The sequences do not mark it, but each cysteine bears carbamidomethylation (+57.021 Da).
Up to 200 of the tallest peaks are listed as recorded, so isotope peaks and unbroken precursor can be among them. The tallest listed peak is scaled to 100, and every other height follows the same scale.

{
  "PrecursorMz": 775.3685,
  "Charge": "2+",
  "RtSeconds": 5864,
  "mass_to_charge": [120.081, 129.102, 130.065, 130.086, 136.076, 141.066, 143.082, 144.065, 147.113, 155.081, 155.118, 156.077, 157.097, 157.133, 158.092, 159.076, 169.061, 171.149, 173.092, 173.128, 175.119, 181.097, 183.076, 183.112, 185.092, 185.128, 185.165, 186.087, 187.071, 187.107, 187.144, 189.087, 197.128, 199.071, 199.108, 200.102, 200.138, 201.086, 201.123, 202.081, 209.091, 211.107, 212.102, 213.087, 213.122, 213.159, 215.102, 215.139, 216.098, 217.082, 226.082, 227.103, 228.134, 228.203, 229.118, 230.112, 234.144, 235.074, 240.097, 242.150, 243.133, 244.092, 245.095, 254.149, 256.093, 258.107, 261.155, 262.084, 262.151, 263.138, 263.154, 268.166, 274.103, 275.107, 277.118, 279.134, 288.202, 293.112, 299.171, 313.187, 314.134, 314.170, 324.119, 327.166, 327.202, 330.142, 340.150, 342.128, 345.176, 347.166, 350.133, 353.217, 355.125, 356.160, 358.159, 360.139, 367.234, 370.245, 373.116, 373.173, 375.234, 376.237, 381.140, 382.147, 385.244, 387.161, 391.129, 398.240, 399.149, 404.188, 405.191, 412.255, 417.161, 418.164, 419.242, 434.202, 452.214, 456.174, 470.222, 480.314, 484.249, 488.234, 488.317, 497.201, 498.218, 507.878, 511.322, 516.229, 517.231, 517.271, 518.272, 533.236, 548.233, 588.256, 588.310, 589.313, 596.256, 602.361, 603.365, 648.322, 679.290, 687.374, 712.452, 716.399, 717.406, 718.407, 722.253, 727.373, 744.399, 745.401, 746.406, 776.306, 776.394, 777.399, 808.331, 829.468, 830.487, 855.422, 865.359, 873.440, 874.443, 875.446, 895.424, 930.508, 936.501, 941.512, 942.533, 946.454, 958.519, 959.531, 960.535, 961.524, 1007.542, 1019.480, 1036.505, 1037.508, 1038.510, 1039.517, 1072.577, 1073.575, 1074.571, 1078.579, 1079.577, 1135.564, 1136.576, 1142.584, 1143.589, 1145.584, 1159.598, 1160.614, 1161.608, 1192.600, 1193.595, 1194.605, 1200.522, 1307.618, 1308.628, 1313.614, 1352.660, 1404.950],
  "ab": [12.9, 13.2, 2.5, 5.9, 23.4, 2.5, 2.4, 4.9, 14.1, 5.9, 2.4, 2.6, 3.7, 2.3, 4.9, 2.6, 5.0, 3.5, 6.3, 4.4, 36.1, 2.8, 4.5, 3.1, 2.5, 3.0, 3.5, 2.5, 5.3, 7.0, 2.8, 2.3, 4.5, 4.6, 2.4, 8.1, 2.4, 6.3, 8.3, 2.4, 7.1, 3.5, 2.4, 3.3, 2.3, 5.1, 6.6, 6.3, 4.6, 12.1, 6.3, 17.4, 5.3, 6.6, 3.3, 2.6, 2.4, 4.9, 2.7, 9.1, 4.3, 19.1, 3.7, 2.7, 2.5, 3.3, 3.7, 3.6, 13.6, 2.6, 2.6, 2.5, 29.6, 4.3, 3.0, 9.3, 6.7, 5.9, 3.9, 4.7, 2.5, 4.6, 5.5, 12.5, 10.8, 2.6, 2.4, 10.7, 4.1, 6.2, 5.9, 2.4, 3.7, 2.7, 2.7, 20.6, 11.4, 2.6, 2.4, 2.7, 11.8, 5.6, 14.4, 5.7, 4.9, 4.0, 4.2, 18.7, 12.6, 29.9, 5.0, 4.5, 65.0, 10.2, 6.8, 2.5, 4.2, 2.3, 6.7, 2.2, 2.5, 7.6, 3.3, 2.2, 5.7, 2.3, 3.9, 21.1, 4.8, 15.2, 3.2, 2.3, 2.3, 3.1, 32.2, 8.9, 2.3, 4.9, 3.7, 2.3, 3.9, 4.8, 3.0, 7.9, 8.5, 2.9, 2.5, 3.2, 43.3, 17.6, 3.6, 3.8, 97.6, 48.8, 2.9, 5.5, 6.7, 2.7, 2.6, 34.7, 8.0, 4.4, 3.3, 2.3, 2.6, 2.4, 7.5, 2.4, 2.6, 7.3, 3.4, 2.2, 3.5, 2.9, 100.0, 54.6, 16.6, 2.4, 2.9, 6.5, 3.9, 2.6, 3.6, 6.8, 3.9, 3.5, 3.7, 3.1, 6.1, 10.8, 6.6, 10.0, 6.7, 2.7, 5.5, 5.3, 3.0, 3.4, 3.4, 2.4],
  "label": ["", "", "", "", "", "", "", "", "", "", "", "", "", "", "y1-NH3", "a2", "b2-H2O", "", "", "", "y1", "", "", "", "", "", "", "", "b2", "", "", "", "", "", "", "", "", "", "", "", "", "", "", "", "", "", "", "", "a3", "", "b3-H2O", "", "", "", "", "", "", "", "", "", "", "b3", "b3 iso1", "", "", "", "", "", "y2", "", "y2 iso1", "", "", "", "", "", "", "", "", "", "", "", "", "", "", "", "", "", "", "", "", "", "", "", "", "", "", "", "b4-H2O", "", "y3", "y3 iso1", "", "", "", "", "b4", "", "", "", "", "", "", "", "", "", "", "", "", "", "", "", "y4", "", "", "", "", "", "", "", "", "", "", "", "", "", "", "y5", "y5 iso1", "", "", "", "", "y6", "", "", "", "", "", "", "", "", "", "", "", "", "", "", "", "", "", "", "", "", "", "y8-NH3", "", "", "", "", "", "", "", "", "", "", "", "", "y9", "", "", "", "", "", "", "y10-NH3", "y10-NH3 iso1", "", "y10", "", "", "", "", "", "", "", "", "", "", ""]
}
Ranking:
#1 [+42.0106]-SGGM[+15.9949]SNELNNIISR (confidence 40%)
Precursor neutral mass: 1548.722 Da

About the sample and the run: Species: Homo sapiens. Conditions of this sample: strain: MOLM-14; material: cells; genotype: NRAS G12C; extract: multiplexed kinase inhibitor bead enrichment. The proteins underwent trypsin digestion. The instrument in this experiment was Q Exactive HF; ions were fragmented by HCD.